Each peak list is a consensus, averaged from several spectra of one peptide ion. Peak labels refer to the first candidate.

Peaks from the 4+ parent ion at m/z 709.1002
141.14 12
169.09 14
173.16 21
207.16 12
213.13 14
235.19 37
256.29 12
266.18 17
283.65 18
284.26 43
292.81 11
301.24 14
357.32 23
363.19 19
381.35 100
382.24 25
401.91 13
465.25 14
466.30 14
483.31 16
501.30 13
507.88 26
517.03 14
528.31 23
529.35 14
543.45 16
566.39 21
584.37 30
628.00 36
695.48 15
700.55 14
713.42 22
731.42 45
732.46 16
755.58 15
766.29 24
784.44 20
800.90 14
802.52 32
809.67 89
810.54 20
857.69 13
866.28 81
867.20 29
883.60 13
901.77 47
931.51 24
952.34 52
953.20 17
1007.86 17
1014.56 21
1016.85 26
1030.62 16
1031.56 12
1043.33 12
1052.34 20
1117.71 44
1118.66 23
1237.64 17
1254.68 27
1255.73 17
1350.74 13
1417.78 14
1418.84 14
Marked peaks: 284.26 -> y2 +HK, 381.35 -> y3 +P, 528.31 -> y4 +F, 755.58 -> y6 +NL, 883.60 -> y7 +Q, 1030.62 -> y8 +F, 1117.71 -> y9 +S, 1254.68 -> y10 +H, 628.00 -> y10++, 1417.78 -> y11 +Y, 766.29 -> y12++ +I, 809.67 -> y13++ +S, 866.28 -> y14++ +L, 901.77 -> y15++ +A, 952.34 -> y16++ +T, 1016.85 -> y17++ +E, 1052.34 -> y18++ +A, 169.09 -> b2 +PA, 256.29 -> b3 +S, 501.30 -> b6 +GST, 731.42 -> b8 +TE, 802.52 -> b9 +A, 401.91 -> b9++, 931.51 -> b10 +E, 266.18 -> y2-H2O, 483.31 -> b6-H2O, 584.37 -> b7-H2O, 713.42 -> b8-H2O, 784.44 -> b9-H2O, 1014.56 -> b11-H2O, 141.14 -> a2, 732.46 -> b8 isotope, 1031.56 -> y8 isotope, 1118.66 -> y9 isotope, 1255.73 -> y10 isotope, 1418.84 -> y11 isotope
Rank 1: PASGSTTEAETALSIYHSFQNLFPHK, probability 0.99
Chemical formula: C127H189N33O41
Matched intensity: 68%
Order taken from the database: P1-A2, G4-T6, T7-E8, N21-L22, H25-K26

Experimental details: Species: Zea mays. Spectra were acquired by HCD fragmentation. Fragment tolerance: 0.5 m/z.